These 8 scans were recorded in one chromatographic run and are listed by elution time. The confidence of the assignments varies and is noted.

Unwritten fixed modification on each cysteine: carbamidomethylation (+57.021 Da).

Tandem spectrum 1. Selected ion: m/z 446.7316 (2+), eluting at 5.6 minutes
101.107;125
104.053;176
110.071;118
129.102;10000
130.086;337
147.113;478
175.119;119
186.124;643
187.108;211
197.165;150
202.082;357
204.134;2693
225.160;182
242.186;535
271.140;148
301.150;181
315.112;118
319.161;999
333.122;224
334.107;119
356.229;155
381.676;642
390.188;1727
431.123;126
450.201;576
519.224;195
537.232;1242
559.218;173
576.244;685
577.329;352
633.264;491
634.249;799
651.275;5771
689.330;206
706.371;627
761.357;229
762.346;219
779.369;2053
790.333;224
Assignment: IKNSMDGK [confident]
Mods: none; Error: +0.3 ppm; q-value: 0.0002; Residues the ladder does not order: none
Fragment ions:
101.107 → imm K
104.053 → imm M
129.102 → y_1-H2O
130.086 → y_1-NH3
147.113 → y_1
186.124 → y_2-H2O
187.108 → y_2-NH3
202.082 → internal NS
204.134 → y_2
225.160 → b_2-NH3
242.186 → b_2
301.150 → y_3-H2O
315.112 → internal NSM-H2O
319.161 → y_3
333.122 → internal NSM
334.107 → internal SMD
356.229 → b_3
381.676 → y_7-NH3²⁺
390.188 → y_7²⁺
450.201 → y_4
519.224 → y_5-H2O
537.232 → y_5
633.264 → y_6-H2O
634.249 → y_6-NH3
651.275 → y_6
689.330 → b_6
761.357 → y_7-H2O
762.346 → y_7-NH3
779.369 → y_7

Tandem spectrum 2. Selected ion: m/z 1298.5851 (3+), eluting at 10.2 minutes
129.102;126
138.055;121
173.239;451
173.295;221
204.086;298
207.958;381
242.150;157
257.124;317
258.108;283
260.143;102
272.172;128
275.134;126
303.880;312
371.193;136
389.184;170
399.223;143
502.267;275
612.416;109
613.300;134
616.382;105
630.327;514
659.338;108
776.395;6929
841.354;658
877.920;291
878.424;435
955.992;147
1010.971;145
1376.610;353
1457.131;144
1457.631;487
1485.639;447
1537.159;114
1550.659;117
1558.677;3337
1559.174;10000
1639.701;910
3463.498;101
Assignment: none found

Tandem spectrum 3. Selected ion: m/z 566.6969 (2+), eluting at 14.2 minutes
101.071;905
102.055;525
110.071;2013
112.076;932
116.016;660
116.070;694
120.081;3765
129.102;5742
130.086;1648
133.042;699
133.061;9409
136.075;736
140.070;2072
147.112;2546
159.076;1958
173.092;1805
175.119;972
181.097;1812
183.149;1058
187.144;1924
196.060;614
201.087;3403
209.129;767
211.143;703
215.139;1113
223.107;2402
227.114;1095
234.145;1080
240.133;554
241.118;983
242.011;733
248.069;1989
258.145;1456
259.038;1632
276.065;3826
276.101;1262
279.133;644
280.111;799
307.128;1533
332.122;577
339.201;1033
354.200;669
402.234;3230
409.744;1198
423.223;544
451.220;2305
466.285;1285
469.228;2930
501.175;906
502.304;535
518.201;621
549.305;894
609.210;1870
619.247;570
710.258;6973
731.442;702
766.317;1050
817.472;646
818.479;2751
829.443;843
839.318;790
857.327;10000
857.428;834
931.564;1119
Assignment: no peptide assigned

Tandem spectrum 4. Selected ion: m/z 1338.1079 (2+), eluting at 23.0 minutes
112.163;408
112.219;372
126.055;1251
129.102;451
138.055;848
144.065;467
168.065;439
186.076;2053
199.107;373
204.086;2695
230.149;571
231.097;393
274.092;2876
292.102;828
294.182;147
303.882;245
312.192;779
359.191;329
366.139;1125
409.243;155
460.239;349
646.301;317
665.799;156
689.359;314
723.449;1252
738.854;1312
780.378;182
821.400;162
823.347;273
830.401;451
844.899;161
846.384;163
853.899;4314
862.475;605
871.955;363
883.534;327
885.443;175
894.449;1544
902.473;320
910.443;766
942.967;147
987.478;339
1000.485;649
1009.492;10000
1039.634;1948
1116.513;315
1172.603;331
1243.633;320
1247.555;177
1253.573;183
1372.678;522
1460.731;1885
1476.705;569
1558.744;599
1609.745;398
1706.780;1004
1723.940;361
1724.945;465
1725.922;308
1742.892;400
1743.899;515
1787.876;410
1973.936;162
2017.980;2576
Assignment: unknown

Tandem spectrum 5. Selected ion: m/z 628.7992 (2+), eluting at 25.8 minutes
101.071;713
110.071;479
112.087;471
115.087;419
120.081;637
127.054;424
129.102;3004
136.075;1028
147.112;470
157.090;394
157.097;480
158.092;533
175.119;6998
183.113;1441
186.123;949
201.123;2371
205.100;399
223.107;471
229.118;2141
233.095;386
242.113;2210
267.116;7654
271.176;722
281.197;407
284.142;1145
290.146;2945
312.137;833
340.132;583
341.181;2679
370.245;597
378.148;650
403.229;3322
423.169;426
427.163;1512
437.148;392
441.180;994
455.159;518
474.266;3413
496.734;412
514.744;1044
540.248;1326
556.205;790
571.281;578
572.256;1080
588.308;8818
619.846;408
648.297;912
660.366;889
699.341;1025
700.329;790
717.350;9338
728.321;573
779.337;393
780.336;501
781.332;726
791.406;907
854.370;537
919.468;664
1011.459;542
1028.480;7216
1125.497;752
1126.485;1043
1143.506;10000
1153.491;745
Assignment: no reliable match

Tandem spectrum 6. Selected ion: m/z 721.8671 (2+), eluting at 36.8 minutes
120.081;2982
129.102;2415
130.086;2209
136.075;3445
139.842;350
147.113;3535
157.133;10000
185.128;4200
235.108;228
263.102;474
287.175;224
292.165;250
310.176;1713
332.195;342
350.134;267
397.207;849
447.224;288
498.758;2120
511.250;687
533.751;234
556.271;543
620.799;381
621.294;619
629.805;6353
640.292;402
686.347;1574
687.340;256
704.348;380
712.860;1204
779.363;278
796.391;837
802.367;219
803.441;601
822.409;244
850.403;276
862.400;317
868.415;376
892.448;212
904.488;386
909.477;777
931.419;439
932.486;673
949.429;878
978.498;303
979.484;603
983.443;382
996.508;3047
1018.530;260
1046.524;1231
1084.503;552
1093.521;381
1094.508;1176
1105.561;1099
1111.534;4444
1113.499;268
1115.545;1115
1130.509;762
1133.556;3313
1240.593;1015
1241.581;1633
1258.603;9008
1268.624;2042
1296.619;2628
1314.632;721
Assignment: AIFDSLRENSYK [confident]
Mods: none; Error: -0.3 ppm; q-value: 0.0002; Residues the ladder does not order: none
Fragment ions:
120.081 → imm F
129.102 → y_1-H2O
130.086 → y_1-NH3
136.075 → imm Y
147.113 → y_1
157.133 → a_2
185.128 → b_2
235.108 → internal FD-CO
263.102 → internal FD
292.165 → y_2-H2O
310.176 → y_2
332.195 → b_3
350.134 → internal FDS
397.207 → y_3
447.224 → b_4
498.758 → y_8²⁺
511.250 → y_4
556.271 → y_9²⁺
620.799 → y_10-H2O²⁺
621.294 → y_10-NH3²⁺
629.805 → y_10²⁺
640.292 → y_5
686.347 → y_11²⁺
712.860 → precursor-H2O²⁺
779.363 → y_6-NH3
796.391 → y_6
803.441 → b_7
892.448 → y_7-NH3
904.488 → a_8
909.477 → y_7
932.486 → b_8
978.498 → y_8-H2O
979.484 → y_8-NH3
996.508 → y_8
1018.530 → a_9
1046.524 → b_9
1093.521 → y_9-H2O
1094.508 → y_9-NH3
1105.561 → a_10
1111.534 → y_9
1115.545 → b_10-H2O
1133.556 → b_10
1240.593 → y_10-H2O
1241.581 → y_10-NH3
1258.603 → y_10
1268.624 → a_11
1296.619 → b_11

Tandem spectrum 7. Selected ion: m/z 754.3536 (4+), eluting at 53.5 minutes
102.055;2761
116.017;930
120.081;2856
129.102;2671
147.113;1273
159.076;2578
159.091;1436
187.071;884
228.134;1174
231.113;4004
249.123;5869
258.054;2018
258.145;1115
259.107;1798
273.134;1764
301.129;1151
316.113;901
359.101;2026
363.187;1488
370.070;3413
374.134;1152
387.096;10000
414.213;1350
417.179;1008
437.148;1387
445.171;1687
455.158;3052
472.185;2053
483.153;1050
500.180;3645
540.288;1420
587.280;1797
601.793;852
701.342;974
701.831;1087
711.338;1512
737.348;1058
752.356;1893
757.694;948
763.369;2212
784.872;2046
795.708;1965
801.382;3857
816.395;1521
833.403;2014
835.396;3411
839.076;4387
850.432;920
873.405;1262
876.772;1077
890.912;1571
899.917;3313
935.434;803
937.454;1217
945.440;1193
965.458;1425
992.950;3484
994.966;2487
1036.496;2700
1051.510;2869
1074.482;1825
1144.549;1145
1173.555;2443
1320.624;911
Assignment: unidentified

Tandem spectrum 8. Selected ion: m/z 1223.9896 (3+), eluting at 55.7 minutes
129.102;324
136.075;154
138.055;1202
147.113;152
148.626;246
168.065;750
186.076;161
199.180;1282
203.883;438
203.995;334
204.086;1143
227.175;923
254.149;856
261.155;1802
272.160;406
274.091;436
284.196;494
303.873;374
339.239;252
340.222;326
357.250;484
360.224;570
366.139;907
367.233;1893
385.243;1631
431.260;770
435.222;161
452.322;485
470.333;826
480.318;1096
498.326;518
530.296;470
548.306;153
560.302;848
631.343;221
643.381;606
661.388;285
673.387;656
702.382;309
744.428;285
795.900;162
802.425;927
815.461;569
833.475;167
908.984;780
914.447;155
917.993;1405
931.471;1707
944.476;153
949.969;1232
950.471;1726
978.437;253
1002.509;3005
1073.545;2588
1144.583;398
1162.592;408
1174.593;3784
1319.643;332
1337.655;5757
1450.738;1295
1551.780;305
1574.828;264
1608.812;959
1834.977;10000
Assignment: no confident match

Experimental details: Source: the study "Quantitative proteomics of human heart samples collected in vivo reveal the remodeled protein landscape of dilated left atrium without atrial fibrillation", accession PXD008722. Biological source: Homo sapiens. Sample details: material: right atrium biopsy; clinical group: mitral valve regurgitation; fraction: 11. Proteolysis was carried out with trypsin. The peptide ions were fragmented by HCD; the mass spectrometer was Q Exactive.